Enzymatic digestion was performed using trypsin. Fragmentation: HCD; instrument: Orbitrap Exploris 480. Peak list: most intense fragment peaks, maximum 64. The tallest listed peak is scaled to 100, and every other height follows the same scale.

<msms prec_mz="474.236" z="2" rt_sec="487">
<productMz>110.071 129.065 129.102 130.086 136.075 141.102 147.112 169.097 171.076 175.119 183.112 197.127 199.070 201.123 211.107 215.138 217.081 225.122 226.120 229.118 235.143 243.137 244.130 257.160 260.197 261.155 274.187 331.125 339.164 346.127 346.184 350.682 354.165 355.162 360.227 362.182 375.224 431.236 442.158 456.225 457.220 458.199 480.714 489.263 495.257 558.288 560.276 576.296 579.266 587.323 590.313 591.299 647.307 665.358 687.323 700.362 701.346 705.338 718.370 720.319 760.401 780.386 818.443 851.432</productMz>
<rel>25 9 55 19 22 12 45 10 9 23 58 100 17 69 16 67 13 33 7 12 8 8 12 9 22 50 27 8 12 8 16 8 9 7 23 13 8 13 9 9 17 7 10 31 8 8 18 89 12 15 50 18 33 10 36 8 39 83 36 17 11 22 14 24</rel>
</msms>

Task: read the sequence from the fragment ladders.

Precursor: m/z 474.236; charge: 2+; neutral mass: 946.457 Da.

y-ion ladder, read starting at the C-terminus, from H2O plus a proton (19.018):
y1 147.112: +128.094 = K
y2 261.155: +114.043 = N
y3 360.227: +99.072 = V
y4 489.263: +129.036 = E
y5 576.296: +87.033 = S
y6 705.338: +129.042 = E
Spacing between the final y ion and MH+: 242.13 = tentatively E + L/I, or K + N, order unknown

The b ions, taken from the N-terminus, build up from a proton (1.007):
b2 243.137: +242.130 = tentatively E + L/I, or K + N, order unknown
b? 687.323: +444.186 = a gap of unknown composition
End of the b ladder to MH+ - H2O: 242.13 = tentatively E + L/I, or K + N, order unknown

That gives [242.130 Da]ESEVNK; these steps do not settle the rest.

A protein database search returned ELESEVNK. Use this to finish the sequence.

242.130: EL, 242.127 by calculation
Its calculated mass is 946.461 Da, and the precursor gives 946.457.

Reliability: 0.99
What each peak is: 129.102 = y1-H2O; 130.086 = y1-NH3; 147.112 = y1; 215.138 = a2; 225.122 = b2-H2O; 243.137 = b2; 244.130 = y2-NH3; 261.155 = y2; 354.165 = b3-H2O; 360.227 = y3; 489.263 = y4; 558.288 = y5-H2O; 576.296 = y5; 687.323 = b6; 705.338 = y6